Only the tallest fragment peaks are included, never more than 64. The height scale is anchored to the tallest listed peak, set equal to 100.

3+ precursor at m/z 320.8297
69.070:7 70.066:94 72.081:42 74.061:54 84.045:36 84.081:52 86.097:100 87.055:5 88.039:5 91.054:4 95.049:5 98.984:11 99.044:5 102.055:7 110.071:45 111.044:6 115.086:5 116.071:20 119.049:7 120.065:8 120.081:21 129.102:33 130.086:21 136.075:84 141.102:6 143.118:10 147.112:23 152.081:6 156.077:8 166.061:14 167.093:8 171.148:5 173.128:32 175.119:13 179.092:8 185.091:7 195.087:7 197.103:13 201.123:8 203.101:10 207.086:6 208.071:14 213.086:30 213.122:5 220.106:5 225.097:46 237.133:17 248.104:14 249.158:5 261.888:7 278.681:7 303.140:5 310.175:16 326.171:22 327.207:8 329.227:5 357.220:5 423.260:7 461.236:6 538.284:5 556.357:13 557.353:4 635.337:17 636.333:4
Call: TSHPDLYK, probability 99%
Precursor mass error: -4.1 ppm; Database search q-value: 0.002; Neutral mass: 959.467 Da; Residues whose order the peaks leave open: T1-H3
Marked peaks: 147.112 (y1+), 74.061 (y1++), 310.175 (y2+), 423.260 (y3+), 538.284 (y4+), 635.337 (y5+), 129.102 (y1-H2O+), 130.086 (y1-NH3+), 185.091 (internal-PD-CO), 197.103 (internal-SH-CO), 207.086 (internal-SH-H2O), 213.086 (internal-PD), 225.097 (internal-SH), 326.171 (internal-PDL), 70.066 (imm P), 84.081 (imm K-NH3), 86.097 (imm L/I), 88.039 (imm D), 110.071 (imm H), 136.075 (imm Y)

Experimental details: Sampled organism(s): Aspergillus niger. Sample conditions: extract: tryptic peptides. Cleavage enzyme: trypsin. The instrument used was Q Exactive.